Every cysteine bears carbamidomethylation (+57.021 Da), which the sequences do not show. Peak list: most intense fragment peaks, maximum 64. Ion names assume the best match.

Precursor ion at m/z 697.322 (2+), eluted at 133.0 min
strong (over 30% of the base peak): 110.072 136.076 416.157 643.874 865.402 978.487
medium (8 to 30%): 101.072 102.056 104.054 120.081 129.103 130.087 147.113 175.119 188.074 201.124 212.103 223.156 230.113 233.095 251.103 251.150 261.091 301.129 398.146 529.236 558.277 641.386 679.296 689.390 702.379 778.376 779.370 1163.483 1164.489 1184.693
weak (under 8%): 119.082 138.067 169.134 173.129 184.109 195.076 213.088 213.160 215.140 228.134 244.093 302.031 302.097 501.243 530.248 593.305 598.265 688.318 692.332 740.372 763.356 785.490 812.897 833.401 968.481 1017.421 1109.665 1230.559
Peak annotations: 175.12 is y1, 679.30 is y5, 778.38 is y6, 865.40 is y7, 978.49 is y8, 558.28 is y9^2, 416.16 is b3, 529.24 is b4, 398.15 is b3-18, 598.27 is b5-18, 251.10 is a2, 501.24 is a4, 688.32 is prec-18^2, 173.13 is IS-28 internal, 201.12 is IS internal, 223.16 is HI-28 internal, 228.13 is VQ internal, 251.15 is HI internal, 301.13 is YH internal, 101.07 is imm Q, 104.05 is imm M, 110.07 is imm H, 136.08 is imm Y
Sequence: DYHISVQNMMR
Reliability: very strong, 99%
Intensity explained: 59%
Bonds covered: 6 of 10
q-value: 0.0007
Termini: one end was not made by the enzyme

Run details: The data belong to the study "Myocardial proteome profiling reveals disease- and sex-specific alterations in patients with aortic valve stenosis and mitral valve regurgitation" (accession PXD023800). Origin (species): Homo sapiens. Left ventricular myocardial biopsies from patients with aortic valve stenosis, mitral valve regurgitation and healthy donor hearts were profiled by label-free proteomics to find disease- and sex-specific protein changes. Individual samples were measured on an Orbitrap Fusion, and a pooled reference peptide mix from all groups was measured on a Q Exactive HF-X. Sample details: run type: pooled QC; method: Q Exactive HF-X, label-free data-dependent acquisition, unfractionated. Proteins were proteolysed with trypsin. Peptides were fragmented with HCD.